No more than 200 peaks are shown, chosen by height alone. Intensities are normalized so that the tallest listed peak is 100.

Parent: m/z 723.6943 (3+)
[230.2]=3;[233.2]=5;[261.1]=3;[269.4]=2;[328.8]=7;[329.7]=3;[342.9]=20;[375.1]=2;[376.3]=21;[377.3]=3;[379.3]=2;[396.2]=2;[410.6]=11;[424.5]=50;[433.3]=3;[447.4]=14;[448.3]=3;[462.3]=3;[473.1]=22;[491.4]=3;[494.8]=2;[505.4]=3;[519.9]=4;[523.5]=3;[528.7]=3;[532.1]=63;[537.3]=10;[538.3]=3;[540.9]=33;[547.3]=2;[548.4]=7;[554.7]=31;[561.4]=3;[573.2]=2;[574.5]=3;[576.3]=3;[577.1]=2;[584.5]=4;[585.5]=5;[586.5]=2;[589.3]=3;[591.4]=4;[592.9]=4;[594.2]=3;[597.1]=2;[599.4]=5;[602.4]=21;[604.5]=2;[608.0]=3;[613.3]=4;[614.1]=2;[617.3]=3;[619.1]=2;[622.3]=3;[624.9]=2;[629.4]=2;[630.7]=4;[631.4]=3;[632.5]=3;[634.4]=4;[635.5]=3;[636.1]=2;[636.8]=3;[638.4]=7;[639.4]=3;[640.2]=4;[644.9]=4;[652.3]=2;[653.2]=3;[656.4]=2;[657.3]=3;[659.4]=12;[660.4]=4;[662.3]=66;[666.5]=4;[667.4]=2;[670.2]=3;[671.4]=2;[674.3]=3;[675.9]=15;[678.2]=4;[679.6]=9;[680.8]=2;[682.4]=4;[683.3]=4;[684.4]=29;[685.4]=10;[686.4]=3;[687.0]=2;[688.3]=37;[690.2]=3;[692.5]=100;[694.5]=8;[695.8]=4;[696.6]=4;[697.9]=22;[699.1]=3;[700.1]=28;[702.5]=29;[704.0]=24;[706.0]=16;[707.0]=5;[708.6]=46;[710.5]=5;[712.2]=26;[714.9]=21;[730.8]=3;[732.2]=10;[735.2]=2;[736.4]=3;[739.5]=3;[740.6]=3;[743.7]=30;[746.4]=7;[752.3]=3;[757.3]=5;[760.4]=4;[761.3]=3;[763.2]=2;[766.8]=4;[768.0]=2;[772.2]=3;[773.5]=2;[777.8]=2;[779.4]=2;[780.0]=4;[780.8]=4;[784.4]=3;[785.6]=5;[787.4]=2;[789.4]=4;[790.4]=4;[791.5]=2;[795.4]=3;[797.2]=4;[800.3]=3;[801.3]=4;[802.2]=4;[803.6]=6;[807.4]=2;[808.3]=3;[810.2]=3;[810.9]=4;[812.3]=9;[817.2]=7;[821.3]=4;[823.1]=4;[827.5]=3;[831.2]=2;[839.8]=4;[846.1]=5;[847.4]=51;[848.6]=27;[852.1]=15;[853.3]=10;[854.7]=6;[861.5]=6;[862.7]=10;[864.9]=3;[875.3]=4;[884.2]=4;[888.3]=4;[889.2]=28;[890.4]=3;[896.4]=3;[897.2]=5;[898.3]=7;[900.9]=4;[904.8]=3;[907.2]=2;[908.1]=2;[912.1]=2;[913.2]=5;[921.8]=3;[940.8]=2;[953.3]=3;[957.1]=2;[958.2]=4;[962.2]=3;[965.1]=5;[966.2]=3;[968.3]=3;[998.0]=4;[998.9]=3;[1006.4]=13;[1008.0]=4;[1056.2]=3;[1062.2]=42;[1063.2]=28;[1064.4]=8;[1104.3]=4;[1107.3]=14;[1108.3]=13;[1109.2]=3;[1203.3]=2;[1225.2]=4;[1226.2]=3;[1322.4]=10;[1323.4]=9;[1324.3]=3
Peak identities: {"692.5": "y6", "532.1": "y9++", "847.4": "b5", "424.5": "b5++", "1062.2": "y9", "554.7": "b7++", "743.7": "y12++", "684.4": "b4", "1063.2": "y9 isotope", "473.1": "b6++", "342.9": "b4++", "852.1": "y7", "659.4": "b9++", "1322.4": "y11", "685.4": "b4 isotope", "537.3": "b3", "853.3": "y7 isotope", "1323.4": "y11 isotope", "538.3": "b3 isotope", "462.3": "y4"}
Proposed peptide: (tmt)-GHLFYPYPIC(cam)TETADR (prob. 99%)
Mods: a TMT 6/10/11-plex tag on the N-terminus and carbamidomethylation on C10; Precursor mass error: +2.2 ppm; Intensity explained: 33%; Bonds covered: 8 of 15; Source protein: Suppressor of tumorigenicity 7 protein (ST7, Q9NRC1); Residues the ladder does not order: G1-L3, P8-I9, T11-E12, T13-R16

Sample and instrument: The specimen is from Homo sapiens. The sample: run type: fraction series; material: hiPSC-derived pancreatic endocrine cells and adult pancreatic islets (mixed in TMT pool); extract: basic pH reversed-phase peptide fraction. Enzymatic digestion was performed using trypsin. The instrument was Orbitrap Fusion, and the fragmentation method was CID. Fragment masses are of low resolution, good to about 0.5 m/z.